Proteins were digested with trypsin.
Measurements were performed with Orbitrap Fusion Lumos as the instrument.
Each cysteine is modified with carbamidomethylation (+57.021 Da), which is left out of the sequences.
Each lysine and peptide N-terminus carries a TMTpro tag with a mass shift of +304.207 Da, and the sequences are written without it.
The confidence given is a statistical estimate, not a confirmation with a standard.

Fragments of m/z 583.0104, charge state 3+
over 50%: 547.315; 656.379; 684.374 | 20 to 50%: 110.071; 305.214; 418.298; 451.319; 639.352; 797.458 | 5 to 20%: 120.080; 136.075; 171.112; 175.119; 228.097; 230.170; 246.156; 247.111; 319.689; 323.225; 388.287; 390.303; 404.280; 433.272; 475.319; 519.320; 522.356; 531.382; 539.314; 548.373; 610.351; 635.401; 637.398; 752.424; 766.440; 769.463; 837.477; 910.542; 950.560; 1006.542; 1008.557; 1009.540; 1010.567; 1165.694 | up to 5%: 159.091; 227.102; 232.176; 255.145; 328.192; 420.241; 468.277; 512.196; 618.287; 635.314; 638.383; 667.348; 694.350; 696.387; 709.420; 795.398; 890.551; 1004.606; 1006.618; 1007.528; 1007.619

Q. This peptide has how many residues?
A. 9 residues.

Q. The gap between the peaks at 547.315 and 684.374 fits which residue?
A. Gap of 137.059 observed, consistent with residue mass 137.059 for histidine (H).

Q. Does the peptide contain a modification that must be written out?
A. No, none.

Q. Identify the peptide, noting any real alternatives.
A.
1) QNHLLAEWK: 99%

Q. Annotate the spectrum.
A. a3 (656.38) | b3 (684.37) | b2 (547.32) | y1 (451.32) | imm H (110.07) | cleaved tag (305.21) | b4 (797.46) | b1 (433.27) | y2 (637.40) | y4 (837.48) | a4 (769.46) | b5 (910.54) | y3 (766.44) | a2 (519.32) | y5 (950.56) | imm W (159.09) | b3-NH3 (667.35)